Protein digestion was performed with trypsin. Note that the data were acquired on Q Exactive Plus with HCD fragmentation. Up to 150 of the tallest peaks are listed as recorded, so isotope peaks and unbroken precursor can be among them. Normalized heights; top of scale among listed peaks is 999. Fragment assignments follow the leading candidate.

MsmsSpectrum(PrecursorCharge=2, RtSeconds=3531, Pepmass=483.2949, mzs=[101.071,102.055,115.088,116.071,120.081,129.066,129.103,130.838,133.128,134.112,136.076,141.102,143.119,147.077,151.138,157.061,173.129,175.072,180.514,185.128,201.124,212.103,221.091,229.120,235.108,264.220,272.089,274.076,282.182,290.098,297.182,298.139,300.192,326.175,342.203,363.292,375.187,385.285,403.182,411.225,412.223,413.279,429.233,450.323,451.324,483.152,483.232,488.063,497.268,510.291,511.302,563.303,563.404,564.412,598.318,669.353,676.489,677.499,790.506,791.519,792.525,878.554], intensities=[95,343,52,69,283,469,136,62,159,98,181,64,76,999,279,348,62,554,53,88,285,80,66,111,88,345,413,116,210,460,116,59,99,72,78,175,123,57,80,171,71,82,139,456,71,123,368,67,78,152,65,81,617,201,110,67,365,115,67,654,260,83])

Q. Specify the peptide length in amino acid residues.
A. The peptide has 9 residues.

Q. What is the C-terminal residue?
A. The residue is lysine (K).

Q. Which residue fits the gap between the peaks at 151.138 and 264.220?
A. The two peaks differ by 113.082; this matches leucine or isoleucine (L/I), residue mass 113.084.

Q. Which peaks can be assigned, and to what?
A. 151.138 = y1; 264.220 = y2; 363.292 = y3; 450.323 = y4; 563.404 = y5; 676.489 = y6; 791.519 = y7; 878.554 = y8; 175.072 = b2; 290.098 = b3; 403.182 = b4; 133.128 = y1-H2O; 134.112 = y1-NH3; 157.061 = b2-H2O; 272.089 = b3-H2O; 147.077 = a2; 375.187 = a4; 173.129 = LS-CO internal; 201.124 = LS internal; 229.120 = DI internal; 282.182 = LSV-H2O internal; 300.192 = LSV internal; 342.203 = DIL internal; 413.279 = ILSV internal; 429.233 = SDIL internal; 451.324 = y4 isotope; 564.412 = y5 isotope; 677.499 = y6 isotope; 792.525 = y7 isotope

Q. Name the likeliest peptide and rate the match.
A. SSDILSVLK[Label:2H(4)]
Estimated probability: 99%
Runners-up: n/a

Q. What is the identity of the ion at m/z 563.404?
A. It is y5 at m/z 563.404: the last 5 residues (LSVLK), charge 1+.

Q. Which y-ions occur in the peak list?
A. y1, y2, y3, y4, y5, y6, y7 and y8.

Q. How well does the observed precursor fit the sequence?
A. The error is +1.0 ppm, given a calculated m/z of 483.2944.

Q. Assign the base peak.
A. m/z 147.077: a2, the first 2 residues (SS), charge 1+, minus CO.